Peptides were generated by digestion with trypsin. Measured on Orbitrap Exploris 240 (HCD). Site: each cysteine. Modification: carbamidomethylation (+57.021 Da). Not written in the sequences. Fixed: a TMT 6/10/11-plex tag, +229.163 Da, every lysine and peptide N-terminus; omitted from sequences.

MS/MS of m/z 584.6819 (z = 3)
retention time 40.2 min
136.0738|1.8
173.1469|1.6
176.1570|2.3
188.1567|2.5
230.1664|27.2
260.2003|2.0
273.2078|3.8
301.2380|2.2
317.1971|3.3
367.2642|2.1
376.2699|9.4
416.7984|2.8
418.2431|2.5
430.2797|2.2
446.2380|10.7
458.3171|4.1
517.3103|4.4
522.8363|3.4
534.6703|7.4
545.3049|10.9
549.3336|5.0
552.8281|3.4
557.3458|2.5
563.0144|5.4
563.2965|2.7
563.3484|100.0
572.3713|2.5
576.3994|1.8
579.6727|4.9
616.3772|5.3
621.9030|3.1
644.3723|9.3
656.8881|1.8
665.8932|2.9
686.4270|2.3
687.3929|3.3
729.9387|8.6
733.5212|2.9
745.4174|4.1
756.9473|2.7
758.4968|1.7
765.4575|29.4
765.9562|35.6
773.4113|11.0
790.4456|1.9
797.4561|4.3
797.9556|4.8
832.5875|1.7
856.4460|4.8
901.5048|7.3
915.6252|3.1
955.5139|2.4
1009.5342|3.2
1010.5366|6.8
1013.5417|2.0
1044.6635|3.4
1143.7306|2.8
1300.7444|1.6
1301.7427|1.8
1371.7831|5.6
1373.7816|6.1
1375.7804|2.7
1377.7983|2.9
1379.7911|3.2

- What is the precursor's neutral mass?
  (m/z − 1.00728) × 3 = 1751.024 Da.

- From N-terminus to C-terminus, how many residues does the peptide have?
  Its length is 9 residues.

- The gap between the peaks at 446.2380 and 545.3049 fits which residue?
  The residue matching the gap of 99.0669 is valine (V), residue mass 99.0684.

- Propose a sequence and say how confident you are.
  SEVVEM(ox)VKK
Certainty: very high, 99%

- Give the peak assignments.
  563.3484 [prec-CH4SO^3+], 230.1664 [whole tag], 773.4113 [b5], 545.3049 [b3], 446.2380 [b2], 376.2699 [y1], 644.3723 [b4], 616.3772 [a4], 856.4460 [b6-CH4SO], 517.3103 [a3], 745.4174 [a5], 1044.6635 [y5-CH4SO], 317.1971 [b1], 915.6252 [y4-CH4SO], 733.5212 [y2], 416.7984 [y3^2+], 1143.7306 [y6-CH4SO], 418.2431 [a2], 955.5139 [b7-CH4SO], 367.2642 [y2^2+], 832.5875 [y3]